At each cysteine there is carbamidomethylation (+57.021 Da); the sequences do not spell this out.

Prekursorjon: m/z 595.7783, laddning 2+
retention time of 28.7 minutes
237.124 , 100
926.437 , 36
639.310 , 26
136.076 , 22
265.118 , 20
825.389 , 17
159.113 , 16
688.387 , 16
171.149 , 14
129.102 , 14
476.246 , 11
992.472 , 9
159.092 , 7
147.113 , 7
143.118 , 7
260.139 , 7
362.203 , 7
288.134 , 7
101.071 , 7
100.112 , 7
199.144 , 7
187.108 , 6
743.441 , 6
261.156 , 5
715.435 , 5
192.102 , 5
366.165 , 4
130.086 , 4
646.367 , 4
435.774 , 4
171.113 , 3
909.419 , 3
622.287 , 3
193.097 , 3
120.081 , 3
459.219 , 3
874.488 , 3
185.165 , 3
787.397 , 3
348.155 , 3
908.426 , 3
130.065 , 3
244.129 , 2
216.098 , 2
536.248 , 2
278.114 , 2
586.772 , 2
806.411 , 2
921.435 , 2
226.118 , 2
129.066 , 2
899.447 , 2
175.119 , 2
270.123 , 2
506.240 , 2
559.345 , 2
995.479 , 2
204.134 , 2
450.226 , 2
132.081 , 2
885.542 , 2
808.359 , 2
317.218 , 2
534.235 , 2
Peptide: TYTWYNTNK
Confidence in the match: 0.99
Close rivals: none in contention
Mods: none
Calculated mass: 1189.5404 Da
Precursor mass error: +1.4 ppm
Share of listed intensity explained: 67%
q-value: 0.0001
Precursor neutral mass: 1189.542 Da
Stretches of unproven order: T1-Y2
Labelled peaks:
237.124 , 100 a2
926.437 , 36 y7
639.310 , 26 y5
136.076 , 22 immonium Y
265.118 , 20 b2
825.389 , 17 y6
159.113 , 16 unassigned
688.387 , 16 unassigned
171.149 , 14 unassigned
129.102 , 14 y1-H2O
476.246 , 11 y4
992.472 , 9 unassigned
159.092 , 7 immonium W
147.113 , 7 y1
143.118 , 7 unassigned
260.139 , 7 int TW-CO
362.203 , 7 y3
288.134 , 7 int TW
101.071 , 7 unassigned
100.112 , 7 unassigned
199.144 , 7 unassigned
187.108 , 6 unassigned
743.441 , 6 unassigned
261.156 , 5 y2
715.435 , 5 unassigned
192.102 , 5 unassigned
366.165 , 4 b3
130.086 , 4 y1-NH3
646.367 , 4 unassigned
435.774 , 4 unassigned
171.113 , 3 unassigned
909.419 , 3 unassigned
622.287 , 3 y5-NH3
193.097 , 3 unassigned
120.081 , 3 unassigned
459.219 , 3 y4-NH3
874.488 , 3 unassigned
185.165 , 3 unassigned
787.397 , 3 unassigned
348.155 , 3 b3-H2O
908.426 , 3 y7-H2O
130.065 , 3 unassigned
244.129 , 2 y2-NH3
216.098 , 2 int NT
536.248 , 2 y8-H2O²⁺
278.114 , 2 int YN
586.772 , 2 p-H2O²⁺
806.411 , 2 unassigned
921.435 , 2 unassigned
226.118 , 2 unassigned
129.066 , 2 unassigned
899.447 , 2 unassigned
175.119 , 2 unassigned
270.123 , 2 int TW-H2O
506.240 , 2 unassigned
559.345 , 2 unassigned
995.479 , 2 unassigned
204.134 , 2 unassigned
450.226 , 2 unassigned
132.081 , 2 unassigned
885.542 , 2 unassigned
808.359 , 2 y6-NH3
317.218 , 2 unassigned
534.235 , 2 b4-H2O

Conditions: The protein sample was treated with trypsin for digestion. Recorded with HCD fragmentation (instrument: Orbitrap Exploris 480).